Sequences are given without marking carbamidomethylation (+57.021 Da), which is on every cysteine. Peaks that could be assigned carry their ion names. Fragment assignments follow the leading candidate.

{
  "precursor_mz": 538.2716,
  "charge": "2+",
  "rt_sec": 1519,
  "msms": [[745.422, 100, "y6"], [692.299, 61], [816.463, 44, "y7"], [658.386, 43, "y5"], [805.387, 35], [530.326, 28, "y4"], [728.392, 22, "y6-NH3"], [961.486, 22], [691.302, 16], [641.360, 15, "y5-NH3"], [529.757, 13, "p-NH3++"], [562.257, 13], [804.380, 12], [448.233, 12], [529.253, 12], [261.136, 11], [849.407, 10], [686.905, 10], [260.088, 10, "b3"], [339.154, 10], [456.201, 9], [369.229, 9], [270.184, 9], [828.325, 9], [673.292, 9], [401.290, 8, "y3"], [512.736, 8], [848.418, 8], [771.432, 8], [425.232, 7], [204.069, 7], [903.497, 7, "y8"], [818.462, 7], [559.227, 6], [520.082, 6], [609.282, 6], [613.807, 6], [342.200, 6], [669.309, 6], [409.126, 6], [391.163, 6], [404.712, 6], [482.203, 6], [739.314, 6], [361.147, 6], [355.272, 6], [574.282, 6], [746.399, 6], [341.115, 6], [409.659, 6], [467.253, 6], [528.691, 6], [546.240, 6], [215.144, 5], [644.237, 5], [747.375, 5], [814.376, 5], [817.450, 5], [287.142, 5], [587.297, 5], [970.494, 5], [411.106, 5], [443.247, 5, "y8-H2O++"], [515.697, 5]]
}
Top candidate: DGSASQEILR (0.99)
Modified residues: none; Formula: C43H74N14O18; Error: -1.8 ppm; Bond coverage: 6 of 9; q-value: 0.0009; Observed mass: 1074.529 Da

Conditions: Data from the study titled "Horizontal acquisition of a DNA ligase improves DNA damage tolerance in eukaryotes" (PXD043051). The sample was taken from Adineta vaga. Bdelloid rotifer Adineta vaga was exposed to X-ray radiation and its soluble proteome was compared with non-irradiated animals at several times after irradiation. The aim was to find proteins induced by ionizing radiation, such as a horizontally acquired DNA ligase. Recorded for this sample: material: whole animal soluble protein extract. Peptides were generated by digestion with trypsin. The data come from timsTOF Pro.